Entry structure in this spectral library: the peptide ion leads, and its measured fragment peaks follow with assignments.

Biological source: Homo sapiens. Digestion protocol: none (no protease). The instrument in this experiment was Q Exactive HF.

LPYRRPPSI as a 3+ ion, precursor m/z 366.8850
> 84.081 5
> 86.097 71 <immonium L/I>
> 104.053 13
> 120.081 9
> 129.102 17
> 132.102 4 <y1>
> 136.076 3 <immonium Y>
> 185.165 3
> 201.124 2 <y2-H2O>
> 219.135 2 <y2>
> 226.155 6
> 233.128 2
> 265.141 3
> 279.120 3
> 279.157 3
> 339.239 2
> 349.124 3
> 357.250 4
> 405.225 2
> 413.239 4 <y4>
> 427.736 5
> 429.267 3
> 437.282 3
> 470.277 6
> 484.281 3 <b8^2>
> 485.809 4
> 531.304 3
> 632.378 3
> 653.352 5
> 681.464 3
> 708.417 3 <y6-NH3>
> 745.462 2
> 775.420 4
> 826.469 9
> 855.447 11
> 871.478 8 <y7-NH3>
> 872.479 73
> 888.505 7 <y7>
> 968.532 17 <y8-NH3>
> 985.557 100 <y8>
Reliability: 99%

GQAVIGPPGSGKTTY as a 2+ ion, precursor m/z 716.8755
> 129.103 10
> 136.076 3 <immonium Y>
> 182.082 4 <y1>
> 186.088 20 <b2>
> 201.124 4
> 220.093 4
> 227.176 3
> 229.118 5
> 242.149 4
> 246.181 5
> 257.125 39 <b3>
> 311.172 4
> 315.166 4
> 328.199 10 <a4>
> 339.168 4 <b4-NH3>
> 342.203 6
> 356.192 19 <b4>
> 367.234 5 <internal VIGP>
> 396.188 3 <internal PPGSG>
> 409.282 4
> 413.215 4
> 424.258 3
> 454.228 4 <y9^2>
> 469.277 4 <b5>
> 481.275 3
> 537.296 4
> 545.731 4
> 554.246 13
> 570.323 4
> 581.303 4
> 810.403 6 <y8>
> 889.441 4 <y9-H2O>
> 907.453 100 <y9>
> 964.477 68 <y10>
> 1057.599 4
> 1077.552 36 <y11>
> 1090.458 7
> 1107.477 7
> 1184.674 12
> 1298.964 5
Reliability: 99%

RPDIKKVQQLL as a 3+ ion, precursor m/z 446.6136
> 120.081 9
> 129.103 12
> 132.102 24 <y1>
> 136.076 5
> 157.134 5
> 159.092 16
> 245.092 27
> 253.178 8
> 262.119 19
> 275.669 6
> 289.164 5
> 289.665 10
> 310.670 8
> 323.675 11
> 332.680 16
> 359.028 6
> 360.720 5
> 361.026 31
> 369.188 44 <b3>
> 578.326 9
> 581.360 6
> 610.369 6 <b5>
> 647.346 60
> 665.357 100
> 719.049 11
> 732.435 17
> 750.445 51
> 760.430 30
> 778.442 62
> 793.530 14
> 810.557 11
> 948.563 12 <b8-NH3>
> 965.596 12 <b8>
> 982.615 7
> 1076.631 14 <b9-NH3>
> 1093.648 24 <b9>
> 1161.711 32
> 1178.734 22 <a10>
> 1189.714 11 <b10-NH3>
> 1206.738 15 <b10>
Reliability: 99%

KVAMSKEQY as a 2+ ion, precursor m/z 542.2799
> 84.082 61 <immonium K-NH3>
> 86.097 5
> 101.108 6 <a1>
> 102.056 5 <immonium E>
> 110.072 3
> 129.103 100
> 136.076 9 <immonium Y>
> 155.118 4
> 165.055 6
> 182.082 19 <y1>
> 183.150 11
> 186.087 4
> 208.880 6
> 210.161 4 <b2-H2O>
> 211.145 4 <b2-NH3>
> 216.135 14
> 228.171 6 <b2>
> 244.166 3
> 245.114 16
> 292.130 6 <y2-H2O>
> 293.114 5 <y2-NH3>
> 406.210 10
> 418.214 4 <internal AMSK>
> 468.737 8
> 524.145 4
> 529.245 6
> 533.767 10 <parent-NH3^2>
> 547.255 11
> 567.280 4 <y4>
> 646.323 5
> 654.310 12 <y5>
> 674.356 11
> 675.314 12
> 756.406 6 <b7-H2O>
> 785.357 11 <y6>
> 803.390 11
> 856.386 41 <y7>
> 912.465 13
> 955.457 16 <y8>
> 1083.553 87 <parent>
Reliability: 99%